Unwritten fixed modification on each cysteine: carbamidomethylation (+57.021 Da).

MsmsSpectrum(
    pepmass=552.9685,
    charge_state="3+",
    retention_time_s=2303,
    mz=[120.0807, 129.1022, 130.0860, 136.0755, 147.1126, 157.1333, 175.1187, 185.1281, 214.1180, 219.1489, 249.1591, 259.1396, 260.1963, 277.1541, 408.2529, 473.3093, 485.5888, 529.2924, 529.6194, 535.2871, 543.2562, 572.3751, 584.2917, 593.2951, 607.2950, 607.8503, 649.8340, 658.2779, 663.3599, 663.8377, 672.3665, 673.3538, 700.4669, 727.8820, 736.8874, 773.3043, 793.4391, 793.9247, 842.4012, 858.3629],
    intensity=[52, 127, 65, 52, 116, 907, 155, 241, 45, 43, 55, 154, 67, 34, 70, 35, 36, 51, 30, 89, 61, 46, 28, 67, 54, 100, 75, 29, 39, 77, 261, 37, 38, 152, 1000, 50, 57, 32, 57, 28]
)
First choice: AIEEGRADDKVNVLK - high, 99%
Modified residues: none
Monoisotopic mass: 1655.8842 Da
Explained intensity: 73%
Bond coverage: 10 of 14
Organism: Marchantia polymorpha
Residues the ladder does not order: G5-D8, N12-V13
Assigned peaks:
y1-H2O: 129.1022
y1-NH3: 130.0860
y1: 147.1126
a2: 157.1333
b2: 185.1281
int(VN): 214.1180
y2: 260.1963
y7++: 408.2529
y4: 473.3093
y14+++: 529.2924
y5: 572.3751
b11-NH3++: 584.2917
y11++: 607.8503
y12-H2O++: 663.3599
y12++: 672.3665
y6: 700.4669
y13-H2O++: 727.8820
y13++: 736.8874
b8: 842.4012

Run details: The specimen is from Marchantia polymorpha. Sample details: run type: fraction series; material: thallus with rhizoids; pooled conditions: Tak-1, Tak-2, Mpfer-1, Mpmri-1; extract: strong cation exchange fractionation; fraction: SCX fraction 7. Proteins were proteolysed with trypsin. Fragment spectra were generated by HCD and measured on Q Exactive Plus.